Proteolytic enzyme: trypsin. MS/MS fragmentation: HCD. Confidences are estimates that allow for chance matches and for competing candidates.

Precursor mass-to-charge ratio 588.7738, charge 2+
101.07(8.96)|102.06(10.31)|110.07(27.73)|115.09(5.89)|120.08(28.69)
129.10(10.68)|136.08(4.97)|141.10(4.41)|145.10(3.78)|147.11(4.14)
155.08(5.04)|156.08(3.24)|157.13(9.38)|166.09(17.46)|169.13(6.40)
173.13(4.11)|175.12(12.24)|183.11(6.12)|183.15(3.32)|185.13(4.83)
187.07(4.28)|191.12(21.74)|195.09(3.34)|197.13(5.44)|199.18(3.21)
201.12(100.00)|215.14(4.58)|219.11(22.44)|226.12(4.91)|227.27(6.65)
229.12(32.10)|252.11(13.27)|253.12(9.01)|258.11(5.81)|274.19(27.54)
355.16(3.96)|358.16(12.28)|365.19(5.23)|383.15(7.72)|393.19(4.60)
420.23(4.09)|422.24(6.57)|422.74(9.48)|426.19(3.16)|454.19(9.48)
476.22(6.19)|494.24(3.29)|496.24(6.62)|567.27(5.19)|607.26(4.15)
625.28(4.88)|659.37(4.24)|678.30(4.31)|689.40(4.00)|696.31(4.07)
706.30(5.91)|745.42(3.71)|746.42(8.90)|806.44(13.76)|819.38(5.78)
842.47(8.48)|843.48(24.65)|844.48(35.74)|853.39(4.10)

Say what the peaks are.
| m/z | ion |
|---|---|
| 166.09 | y1 |
| 253.12 | y2 |
| 706.30 | y7 |
| 819.38 | y8 |
| 229.12 | b2 |
| 358.16 | b3 |
| 853.39 | b8 |
| 567.27 | b6-H2O |
| 201.12 | a2 |
| 252.11 | int(GGH) |
| 365.19 | int(LGGH) |
| 383.15 | int(GGHM) |
| 102.06 | immonium E |
| 110.07 | immonium H |
| 120.08 | immonium F |

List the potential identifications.
DLELGGHMASF
Estimated confidence: 99%

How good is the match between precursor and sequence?
The m/z should be 588.7713 in theory, so the error is +4.2 ppm.